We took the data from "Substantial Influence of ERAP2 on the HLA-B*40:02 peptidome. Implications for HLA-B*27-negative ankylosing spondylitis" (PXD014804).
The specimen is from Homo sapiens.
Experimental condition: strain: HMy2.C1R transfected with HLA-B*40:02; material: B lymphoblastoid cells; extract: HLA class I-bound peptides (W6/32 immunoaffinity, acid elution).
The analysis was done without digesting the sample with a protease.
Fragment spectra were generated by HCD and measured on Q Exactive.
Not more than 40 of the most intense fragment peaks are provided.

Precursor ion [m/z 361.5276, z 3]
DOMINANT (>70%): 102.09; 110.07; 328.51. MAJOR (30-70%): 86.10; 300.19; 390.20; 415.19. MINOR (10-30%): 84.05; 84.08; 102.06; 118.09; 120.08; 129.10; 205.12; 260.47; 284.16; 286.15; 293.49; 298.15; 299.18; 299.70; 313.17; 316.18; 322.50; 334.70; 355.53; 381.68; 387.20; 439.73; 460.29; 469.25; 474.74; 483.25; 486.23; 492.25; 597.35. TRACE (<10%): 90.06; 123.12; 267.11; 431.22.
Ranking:
  REEAHRVSV (confidence 99%)
PTMs: none; Elemental formula: C44H75N17O15; Calculated mass: 1081.5629 Da; Error: -1.7 ppm; Matched intensity: 48%; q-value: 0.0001; Protein match: Protein Jade-1 (JADE1, Q6IE81); Residues: 407-415; Species: Homo sapiens; Observed mass: 1081.561 Da; Order not shown by the fragments: R1-E2
Fragment matches: {"110.07": "Imm-H", "415.19": "b3", "390.20": "b6^2+", "460.29": "y4", "486.23": "b4", "299.18": "y5^2+", "483.25": "b8^2+", "597.35": "y5", "118.09": "y1", "334.70": "y6^2+", "387.20": "a3", "205.12": "y2", "286.15": "b2", "355.53": "prec-H2O^3+", "84.05": "Imm-E-H2O", "102.06": "Imm-E", "439.73": "b7^2+", "474.74": "b8-NH3^2+", "381.68": "b6-NH3^2+", "431.22": "b7-NH3^2+"}